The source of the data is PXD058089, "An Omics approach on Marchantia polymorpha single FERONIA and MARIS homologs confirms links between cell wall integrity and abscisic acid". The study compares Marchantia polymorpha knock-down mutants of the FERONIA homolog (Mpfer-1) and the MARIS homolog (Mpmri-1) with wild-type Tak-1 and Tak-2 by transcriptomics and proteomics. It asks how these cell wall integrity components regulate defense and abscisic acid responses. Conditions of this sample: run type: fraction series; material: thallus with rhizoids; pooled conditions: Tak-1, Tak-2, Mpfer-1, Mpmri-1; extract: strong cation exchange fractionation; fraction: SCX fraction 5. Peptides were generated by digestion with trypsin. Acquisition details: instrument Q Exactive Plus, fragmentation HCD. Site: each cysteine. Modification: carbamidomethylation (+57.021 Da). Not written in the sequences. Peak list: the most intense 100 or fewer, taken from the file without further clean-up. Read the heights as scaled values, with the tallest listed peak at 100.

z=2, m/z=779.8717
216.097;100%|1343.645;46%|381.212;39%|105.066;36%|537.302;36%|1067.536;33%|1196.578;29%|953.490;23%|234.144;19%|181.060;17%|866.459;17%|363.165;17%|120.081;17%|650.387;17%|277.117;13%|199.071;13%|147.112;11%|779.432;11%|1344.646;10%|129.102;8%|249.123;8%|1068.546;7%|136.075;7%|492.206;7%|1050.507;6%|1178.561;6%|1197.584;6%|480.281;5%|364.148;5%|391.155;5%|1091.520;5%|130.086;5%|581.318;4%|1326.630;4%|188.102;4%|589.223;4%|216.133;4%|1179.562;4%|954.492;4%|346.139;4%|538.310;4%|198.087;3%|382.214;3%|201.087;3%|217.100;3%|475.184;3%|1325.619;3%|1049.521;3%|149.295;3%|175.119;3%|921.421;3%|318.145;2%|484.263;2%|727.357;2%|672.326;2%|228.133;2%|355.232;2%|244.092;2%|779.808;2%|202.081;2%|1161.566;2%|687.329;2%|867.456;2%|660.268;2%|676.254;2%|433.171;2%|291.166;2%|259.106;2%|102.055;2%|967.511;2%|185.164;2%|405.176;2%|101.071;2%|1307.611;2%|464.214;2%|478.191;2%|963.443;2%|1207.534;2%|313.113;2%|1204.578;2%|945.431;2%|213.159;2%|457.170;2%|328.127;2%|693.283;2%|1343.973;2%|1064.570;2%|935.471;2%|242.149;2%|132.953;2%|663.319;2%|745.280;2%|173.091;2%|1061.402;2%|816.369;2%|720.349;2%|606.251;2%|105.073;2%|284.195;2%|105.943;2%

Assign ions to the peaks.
{"147.112": "y1 +K", "234.144": "y2 +S", "381.212": "y3 +F", "480.281": "y4 +V", "537.302": "y5 +G", "650.387": "y6 +I", "866.459": "y8 +SE", "953.490": "y9 +S", "1067.536": "y10 +N", "1196.578": "y11 +E", "1343.645": "y12 +F", "672.326": "y12++", "216.097": "b2 +SQ", "363.165": "b3 +F", "492.206": "b4 +E", "606.251": "b5 +N", "693.283": "b6 +S", "129.102": "y1-H2O", "130.086": "y1-NH3", "216.133": "y2-H2O", "1049.521": "y10-H2O", "1050.507": "y10-NH3", "1178.561": "y11-H2O", "1326.630": "y12-NH3", "663.319": "y12-H2O++", "727.357": "y13-H2O++", "198.087": "b2-H2O", "199.071": "b2-NH3", "346.139": "b3-NH3", "475.184": "b4-NH3", "589.223": "b5-NH3", "676.254": "b6-NH3", "188.102": "a2", "464.214": "a4", "202.081": "internal NS", "244.092": "internal EN", "249.123": "internal FE-CO", "259.106": "internal FE-H2O", "277.117": "internal FE", "405.176": "internal QFE", "478.191": "internal FENS", "101.071": "imm. Q", "102.055": "imm. E", "120.081": "imm. F", "217.100": "b2 isotope", "382.214": "y3 isotope", "538.310": "y5 isotope", "867.456": "y8 isotope", "954.492": "y9 isotope", "1068.546": "y10 isotope", "1179.562": "y11-H2O isotope", "1197.584": "y11 isotope", "1344.646": "y12 isotope"}

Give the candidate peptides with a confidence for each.
SQFENSSEIGVFSK (confidence 99%)

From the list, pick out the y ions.
y1, y2, y3, y4, y5, y6, y8, y9, y10, y11 and y12.

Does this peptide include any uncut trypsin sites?
Count: 0.

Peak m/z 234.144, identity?
Assignment for m/z 234.144: y2, i.e. the last 2 residues (SK), charge 1+.